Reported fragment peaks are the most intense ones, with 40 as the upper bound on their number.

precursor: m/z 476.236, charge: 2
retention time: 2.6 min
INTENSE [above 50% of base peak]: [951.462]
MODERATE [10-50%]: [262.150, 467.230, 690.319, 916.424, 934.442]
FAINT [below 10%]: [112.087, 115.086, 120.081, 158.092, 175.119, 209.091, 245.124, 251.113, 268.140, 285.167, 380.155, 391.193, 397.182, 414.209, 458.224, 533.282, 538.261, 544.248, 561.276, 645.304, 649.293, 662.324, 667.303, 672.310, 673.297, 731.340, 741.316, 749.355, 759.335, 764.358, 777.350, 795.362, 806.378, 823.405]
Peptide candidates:
  QREFESR: confident
Molecular formula: C39H62N14O14 | Monoisotopic mass: 950.4570 Da | Share of listed intensity explained: 83% | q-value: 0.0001 | Observed mass: 950.457 Da | Order taken from the database: none
Annotation: p (951.462) | y2 (262.150) | p-H2O++ (467.230) | b5 (690.319) | y5 (667.303) | y1 (175.119) | a5 (662.324) | y4 (538.261) | b6 (777.350) | y5-H2O (649.293) | b5-NH3 (673.297) | y3 (391.193) | b2-NH3 (268.140) | y1-NH3 (158.092) | y2-NH3 (245.124) | b5-H2O (672.310) | y6-NH3 (806.378) | b6-H2O (759.335) | b4 (561.276) | b2 (285.167) | b3 (414.209) | a6 (749.355) | immonium R-NH3 (112.087) | y6 (823.405) | b4-NH3 (544.248) | b3-NH3 (397.182) | a4 (533.282) | immonium F (120.081)

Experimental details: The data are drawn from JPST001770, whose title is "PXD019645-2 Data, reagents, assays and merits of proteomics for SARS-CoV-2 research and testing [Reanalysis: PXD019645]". Digestion enzyme: trypsin. For these measurements the instrument was Orbitrap Fusion Lumos.